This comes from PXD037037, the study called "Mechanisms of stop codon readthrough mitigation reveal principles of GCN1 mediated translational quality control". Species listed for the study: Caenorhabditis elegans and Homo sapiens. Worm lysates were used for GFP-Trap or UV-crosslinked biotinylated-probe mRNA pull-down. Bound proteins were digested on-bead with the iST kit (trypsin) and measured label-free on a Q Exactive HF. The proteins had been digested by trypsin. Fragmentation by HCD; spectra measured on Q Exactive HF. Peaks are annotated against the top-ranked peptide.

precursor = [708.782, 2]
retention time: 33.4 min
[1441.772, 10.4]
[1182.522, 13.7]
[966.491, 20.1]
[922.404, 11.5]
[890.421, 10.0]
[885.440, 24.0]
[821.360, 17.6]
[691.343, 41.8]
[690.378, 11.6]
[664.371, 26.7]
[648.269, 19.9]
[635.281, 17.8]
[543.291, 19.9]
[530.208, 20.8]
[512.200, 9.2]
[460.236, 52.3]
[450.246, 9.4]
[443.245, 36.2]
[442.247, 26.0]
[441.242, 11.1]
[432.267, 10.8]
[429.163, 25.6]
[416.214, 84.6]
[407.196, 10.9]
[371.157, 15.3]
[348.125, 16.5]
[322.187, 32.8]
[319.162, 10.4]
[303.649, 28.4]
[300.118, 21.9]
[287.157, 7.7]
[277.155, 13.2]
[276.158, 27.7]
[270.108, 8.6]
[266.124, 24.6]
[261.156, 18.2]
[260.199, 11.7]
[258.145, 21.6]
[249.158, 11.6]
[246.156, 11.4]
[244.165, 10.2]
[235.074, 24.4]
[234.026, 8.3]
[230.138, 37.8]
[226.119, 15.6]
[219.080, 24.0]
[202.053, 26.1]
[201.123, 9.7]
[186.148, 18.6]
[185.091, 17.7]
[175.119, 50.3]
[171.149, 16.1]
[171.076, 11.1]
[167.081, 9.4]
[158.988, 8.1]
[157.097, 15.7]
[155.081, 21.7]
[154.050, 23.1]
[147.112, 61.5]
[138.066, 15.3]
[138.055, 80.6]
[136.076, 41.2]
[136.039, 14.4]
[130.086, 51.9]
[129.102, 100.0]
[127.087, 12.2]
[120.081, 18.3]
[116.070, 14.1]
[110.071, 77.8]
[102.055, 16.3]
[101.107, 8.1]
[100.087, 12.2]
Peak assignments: 101.107 immonium K | 102.055 immonium E | 129.102 y1-H2O | 130.086 y1-NH3 | 147.112 y1 | 155.081 b2-CH4SO | 219.080 b2 | 258.145 y2-H2O | 276.158 y2 | 348.125 b3 | 407.196 y3 | 635.281 y5 | 821.360 y6 | 922.404 y7
Shortlist:
1. AM(ox)EM(ox)TWNNMEK, probability 0.99
PTMs: oxidation on M2 and oxidation on M4; Intensity explained: 24%; Source protein: Nucleolar transcription factor 1 (UBTF, P17480); Precursor neutral mass: 1415.549 Da; Order not fixed by the main ion series: A1-M2